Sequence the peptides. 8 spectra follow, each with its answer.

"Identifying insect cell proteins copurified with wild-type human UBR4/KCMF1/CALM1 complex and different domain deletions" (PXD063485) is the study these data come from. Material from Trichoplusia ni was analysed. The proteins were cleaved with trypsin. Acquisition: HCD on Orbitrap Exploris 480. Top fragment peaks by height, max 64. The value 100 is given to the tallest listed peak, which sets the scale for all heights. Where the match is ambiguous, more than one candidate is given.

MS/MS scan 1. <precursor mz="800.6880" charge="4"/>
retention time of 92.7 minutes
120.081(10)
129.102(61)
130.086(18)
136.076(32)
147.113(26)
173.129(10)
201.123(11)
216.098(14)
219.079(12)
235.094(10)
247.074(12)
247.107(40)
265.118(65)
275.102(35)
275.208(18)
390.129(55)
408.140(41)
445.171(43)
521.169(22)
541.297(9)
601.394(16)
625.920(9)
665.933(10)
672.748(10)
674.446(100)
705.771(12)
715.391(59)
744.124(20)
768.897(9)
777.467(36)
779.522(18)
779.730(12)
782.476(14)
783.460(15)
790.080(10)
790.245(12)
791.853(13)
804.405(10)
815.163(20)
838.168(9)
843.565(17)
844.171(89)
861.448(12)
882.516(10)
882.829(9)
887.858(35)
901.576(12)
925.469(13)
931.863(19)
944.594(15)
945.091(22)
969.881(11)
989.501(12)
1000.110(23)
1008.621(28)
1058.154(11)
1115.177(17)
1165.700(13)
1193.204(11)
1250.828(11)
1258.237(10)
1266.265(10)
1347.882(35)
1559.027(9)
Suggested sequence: EYDMMSLTNVQSDKPIPPVVIRAQLVKK, probability 0.99
Matched intensity: 69%
Precursor neutral mass: 3198.723 Da
Annotated peaks: 129.102 [y1-H2O]; 130.086 [y1-NH3]; 136.076 [imm(Y)]; 147.113 [y1]; 173.129 [int. SL-CO]; 201.123 [int. SL]; 216.098 [int. TN]; 219.079 [int. MS]; 247.074 [int. DM]; 265.118 [a2]; 275.102 [b2-H2O]; 275.208 [y2]; 390.129 [b3-H2O]; 408.140 [b3]; 521.169 [b4-H2O]; 625.920 [y11 2+]; 665.933 [y12-NH3 2+]; 672.748 [y18 3+]; 674.446 [y12 2+]; 705.771 [y19 3+]; 777.467 [y21 3+]; 779.522 [y14 2+]; 815.163 [y22 3+]; 843.565 [y15 2+]; 844.171 [y23 3+]; 887.858 [y24 3+]; 944.594 [y17 2+]; 945.091 [y17 2+ iso1]; 969.881 [y26 3+]; 1000.110 [y18-NH3 2+]; 1008.621 [y18 2+]; 1058.154 [y19 2+]; 1115.177 [y20 2+]; 1165.700 [y21 2+]; 1250.828 [y11]; 1347.882 [y12]

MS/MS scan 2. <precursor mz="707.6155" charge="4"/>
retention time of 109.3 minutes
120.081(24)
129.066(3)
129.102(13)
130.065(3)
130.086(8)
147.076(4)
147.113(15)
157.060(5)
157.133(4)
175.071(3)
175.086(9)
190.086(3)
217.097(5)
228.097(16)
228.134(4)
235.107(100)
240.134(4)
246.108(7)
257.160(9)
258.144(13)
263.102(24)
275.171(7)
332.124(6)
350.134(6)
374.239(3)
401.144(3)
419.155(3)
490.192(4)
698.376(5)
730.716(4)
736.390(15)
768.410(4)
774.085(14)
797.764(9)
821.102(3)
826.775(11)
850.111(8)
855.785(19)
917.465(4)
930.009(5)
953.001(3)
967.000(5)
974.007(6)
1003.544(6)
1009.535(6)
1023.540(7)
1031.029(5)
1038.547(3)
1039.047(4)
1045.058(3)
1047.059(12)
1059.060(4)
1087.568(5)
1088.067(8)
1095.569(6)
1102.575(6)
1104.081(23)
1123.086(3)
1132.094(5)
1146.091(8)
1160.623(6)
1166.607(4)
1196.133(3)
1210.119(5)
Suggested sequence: DFSSALNSFEELQRAYTRAAPVVQK, probability 0.90
Matched intensity: 75%
Precursor neutral mass: 2826.433 Da
Annotated peaks: 120.081 [imm(F)]; 129.102 [y1-H2O]; 130.086 [y1-NH3]; 147.076 [int. SS-CO]; 147.113 [y1]; 157.060 [int. SS-H2O]; 175.071 [int. SS]; 228.097 [int. SSA-H2O]; 228.134 [int. LN]; 235.107 [a2]; 240.134 [int. AAP]; 246.108 [int. SSA]; 257.160 [y2-H2O]; 258.144 [y2-NH3]; 263.102 [b2]; 275.171 [y2]; 332.124 [b3-H2O]; 350.134 [b3]; 374.239 [y3]; 419.155 [b4-H2O]; 490.192 [b5-H2O]; 698.376 [y18 3+]; 736.390 [y19 3+]; 774.085 [y20 3+]; 797.764 [y21 3+]; 826.775 [y22 3+]; 855.785 [y23 3+]; 930.009 [y16 2+]; 1003.544 [y17 2+]; 1038.547 [y18-NH3 2+]; 1039.047 [y18-NH3 2+ iso1]; 1047.059 [y18 2+]; 1095.569 [y19-NH3 2+]; 1104.081 [y19 2+]; 1160.623 [y20 2+]; 1196.133 [y21 2+]

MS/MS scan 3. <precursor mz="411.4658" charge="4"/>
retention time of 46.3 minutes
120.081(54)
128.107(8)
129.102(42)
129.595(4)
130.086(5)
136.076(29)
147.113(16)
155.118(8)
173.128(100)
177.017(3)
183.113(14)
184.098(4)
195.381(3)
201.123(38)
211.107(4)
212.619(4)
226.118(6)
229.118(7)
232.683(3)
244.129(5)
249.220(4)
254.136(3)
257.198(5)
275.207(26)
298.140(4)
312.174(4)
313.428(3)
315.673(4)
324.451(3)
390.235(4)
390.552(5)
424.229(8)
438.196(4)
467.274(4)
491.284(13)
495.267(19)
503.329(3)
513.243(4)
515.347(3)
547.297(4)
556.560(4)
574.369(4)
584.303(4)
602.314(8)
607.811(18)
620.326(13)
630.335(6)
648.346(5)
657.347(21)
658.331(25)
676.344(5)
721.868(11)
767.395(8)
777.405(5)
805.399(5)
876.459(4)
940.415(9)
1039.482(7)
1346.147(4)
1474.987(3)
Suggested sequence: TVEVGRAYFETDKK, probability 0.99
Matched intensity: 70%
Precursor neutral mass: 1641.834 Da
Annotated peaks: 120.081 [imm(F)]; 129.102 [y1-H2O]; 129.595 [y2-NH3 2+]; 130.086 [y1-NH3]; 136.076 [imm(Y)]; 147.113 [y1]; 173.128 [a2]; 183.113 [b2-H2O]; 201.123 [b2]; 211.107 [int. VE-H2O]; 229.118 [int. VE]; 244.129 [int. DK]; 257.198 [y2-H2O]; 275.207 [y2]; 390.235 [y3]; 491.284 [y4]; 602.314 [y5-H2O]; 607.811 [y10 2+]; 620.326 [y5]; 648.346 [y11-H2O 2+]; 657.347 [y11 2+]; 721.868 [y12 2+]; 767.395 [y6]; 876.459 [b8]

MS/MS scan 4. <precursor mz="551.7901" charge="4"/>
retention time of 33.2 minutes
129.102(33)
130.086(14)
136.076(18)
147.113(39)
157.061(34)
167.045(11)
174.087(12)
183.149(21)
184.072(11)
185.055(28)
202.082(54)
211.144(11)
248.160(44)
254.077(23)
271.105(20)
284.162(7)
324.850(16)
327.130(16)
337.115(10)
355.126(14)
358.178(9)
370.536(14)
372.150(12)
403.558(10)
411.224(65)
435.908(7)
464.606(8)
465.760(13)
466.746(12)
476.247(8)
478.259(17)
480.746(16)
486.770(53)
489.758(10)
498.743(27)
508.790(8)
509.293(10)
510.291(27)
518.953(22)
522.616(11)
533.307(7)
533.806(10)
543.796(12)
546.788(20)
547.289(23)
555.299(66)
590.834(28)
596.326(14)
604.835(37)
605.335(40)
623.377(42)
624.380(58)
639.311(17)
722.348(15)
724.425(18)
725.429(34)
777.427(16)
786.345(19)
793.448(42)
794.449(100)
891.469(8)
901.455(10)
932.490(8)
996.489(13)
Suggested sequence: TRRRLSSDHVPIM[Oxidation]YTNNK, probability 0.90
Matched intensity: 39%
Precursor neutral mass: 2203.131 Da
Annotated peaks: 129.102 [y1-H2O]; 130.086 [y1-NH3]; 136.076 [imm(Y)]; 147.113 [y1]; 324.850 [b8 3+]; 358.178 [int. PIM[Oxidation]]; 370.536 [b9 3+]; 403.558 [b10 3+]; 435.908 [b11 3+]; 466.746 [y8-CH4SO 2+]; 476.247 [y4]; 478.259 [b8-NH3 2+]; 486.770 [b8 2+]; 498.743 [y8 2+]; 522.616 [b13 3+]; 546.788 [b9-NH3 2+]; 547.289 [p-H2O 4+]; 555.299 [b9 2+]; 596.326 [b10-NH3 2+]; 604.835 [b10 2+]; 605.335 [b10 2+ iso1]; 639.311 [y5]; 722.348 [y6-CH4SO]; 786.345 [y6]; 932.490 [y8-CH4SO]; 996.489 [y8]

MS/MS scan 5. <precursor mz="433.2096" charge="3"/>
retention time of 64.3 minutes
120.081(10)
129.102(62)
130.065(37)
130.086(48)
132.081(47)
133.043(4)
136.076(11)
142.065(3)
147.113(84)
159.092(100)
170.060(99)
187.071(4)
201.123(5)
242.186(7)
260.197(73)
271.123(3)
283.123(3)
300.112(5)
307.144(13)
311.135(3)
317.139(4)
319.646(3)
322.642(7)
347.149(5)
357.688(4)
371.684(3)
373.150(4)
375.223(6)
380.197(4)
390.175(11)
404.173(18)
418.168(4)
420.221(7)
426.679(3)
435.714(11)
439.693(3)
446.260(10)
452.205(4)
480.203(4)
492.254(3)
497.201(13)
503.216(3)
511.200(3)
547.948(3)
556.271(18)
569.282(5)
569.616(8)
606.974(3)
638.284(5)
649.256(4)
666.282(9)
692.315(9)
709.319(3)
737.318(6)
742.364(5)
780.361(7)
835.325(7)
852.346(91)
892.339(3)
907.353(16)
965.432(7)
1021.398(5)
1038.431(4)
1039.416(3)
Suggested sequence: WC[Carbamidomethyl]RYWADIK, probability 0.99
Matched intensity: 49%
Precursor neutral mass: 1296.607 Da
Annotated peaks: 129.102 [y1-H2O]; 130.086 [y1-NH3]; 133.043 [imm(C(cam))]; 136.076 [imm(Y)]; 147.113 [y1]; 159.092 [imm(W)]; 187.071 [int. AD]; 242.186 [y2-H2O]; 260.197 [y2]; 317.139 [int. C[Carbamidomethyl]R]; 373.150 [int. WAD]; 375.223 [y3]; 418.168 [b5-NH3 2+]; 426.679 [b5 2+]; 446.260 [y4]; 480.203 [int. C[Carbamidomethyl]RY]; 503.216 [b3]; 511.200 [b7-NH3 2+]; 556.271 [y8 2+]; 638.284 [a4]; 649.256 [b4-NH3]; 666.282 [b4]; 1021.398 [b7-NH3]; 1038.431 [b7]

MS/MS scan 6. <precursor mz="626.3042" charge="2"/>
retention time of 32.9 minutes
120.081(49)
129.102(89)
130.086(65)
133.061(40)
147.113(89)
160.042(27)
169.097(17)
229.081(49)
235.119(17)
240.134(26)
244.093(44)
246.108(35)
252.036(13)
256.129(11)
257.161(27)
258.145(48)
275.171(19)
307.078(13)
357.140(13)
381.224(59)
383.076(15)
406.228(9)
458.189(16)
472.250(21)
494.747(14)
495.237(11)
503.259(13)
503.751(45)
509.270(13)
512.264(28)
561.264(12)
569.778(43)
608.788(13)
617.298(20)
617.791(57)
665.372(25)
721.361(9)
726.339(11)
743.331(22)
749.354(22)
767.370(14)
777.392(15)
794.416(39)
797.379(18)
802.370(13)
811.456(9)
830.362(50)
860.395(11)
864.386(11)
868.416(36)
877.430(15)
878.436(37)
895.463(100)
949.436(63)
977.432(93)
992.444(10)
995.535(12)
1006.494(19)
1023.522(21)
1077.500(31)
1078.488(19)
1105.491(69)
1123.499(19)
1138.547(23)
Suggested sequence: [Acetyl]-ADQTERSFQK, probability 0.99
Matched intensity: 71%
Precursor neutral mass: 1250.594 Da
Annotated peaks: 120.081 [imm(F)]; 129.102 [y1-H2O]; 130.086 [y1-NH3]; 147.113 [y1]; 229.081 [b2]; 244.093 [int. DQ]; 257.161 [y2-H2O]; 258.145 [y2-NH3]; 275.171 [y2]; 357.140 [b3]; 458.189 [b4]; 503.259 [y8-H2O 2+]; 503.751 [y8-NH3 2+]; 509.270 [y4]; 512.264 [y8 2+]; 561.264 [y9-NH3 2+]; 569.778 [y9 2+]; 617.298 [p-H2O 2+]; 617.791 [p-NH3 2+]; 665.372 [y5]; 743.331 [b6]; 777.392 [y6-NH3]; 794.416 [y6]; 802.370 [a7]; 830.362 [b7]; 878.436 [y7-NH3]; 895.463 [y7]; 949.436 [a8]; 977.432 [b8]; 1006.494 [y8-NH3]; 1023.522 [y8]; 1077.500 [a9]; 1105.491 [b9]; 1138.547 [y9]

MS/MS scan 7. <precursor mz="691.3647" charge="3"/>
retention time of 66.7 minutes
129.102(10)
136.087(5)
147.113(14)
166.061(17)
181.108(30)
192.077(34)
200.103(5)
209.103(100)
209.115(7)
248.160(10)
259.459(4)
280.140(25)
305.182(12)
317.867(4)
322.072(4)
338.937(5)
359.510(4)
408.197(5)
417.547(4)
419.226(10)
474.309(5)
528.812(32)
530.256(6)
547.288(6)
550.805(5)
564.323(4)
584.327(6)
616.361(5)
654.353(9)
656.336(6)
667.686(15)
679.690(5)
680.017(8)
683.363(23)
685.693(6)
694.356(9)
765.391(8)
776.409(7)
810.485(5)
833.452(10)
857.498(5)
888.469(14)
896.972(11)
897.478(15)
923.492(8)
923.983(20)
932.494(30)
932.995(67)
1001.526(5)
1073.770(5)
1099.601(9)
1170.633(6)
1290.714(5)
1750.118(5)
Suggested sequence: AHAQIFRQINQAFQNGTK, probability 0.99
Matched intensity: 55%
Precursor neutral mass: 2071.072 Da
Annotated peaks: 129.102 [y1-H2O]; 147.113 [y1]; 181.108 [a2]; 200.103 [int. AQ]; 209.103 [b2]; 248.160 [y2]; 280.140 [b3]; 305.182 [y3]; 408.197 [b4]; 419.226 [y4]; 530.256 [y5-NH3]; 547.288 [y5]; 654.353 [b11 2+]; 667.686 [y17 3+]; 685.693 [p-NH3 3+]; 694.356 [y6]; 765.391 [y7]; 776.409 [y13 2+]; 888.469 [y15-NH3 2+]; 896.972 [y15 2+]; 897.478 [y15 2+ iso1]; 923.492 [y16-H2O 2+]; 923.983 [y16-NH3 2+]; 932.494 [y16 2+]

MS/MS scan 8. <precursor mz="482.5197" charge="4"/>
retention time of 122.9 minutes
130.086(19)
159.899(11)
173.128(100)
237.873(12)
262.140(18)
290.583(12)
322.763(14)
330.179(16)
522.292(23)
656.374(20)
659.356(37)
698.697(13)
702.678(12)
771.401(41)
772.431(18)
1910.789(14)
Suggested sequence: SILRDALSDLAIHFLDK, probability 0.90
Matched intensity: 66%
Precursor neutral mass: 1926.050 Da
Annotated peaks: 130.086 [y1-NH3]; 173.128 [a2]; 262.140 [y2]; 330.179 [y5 2+]; 522.292 [y4]; 656.374 [b6]; 659.356 [y5]; 772.431 [y6]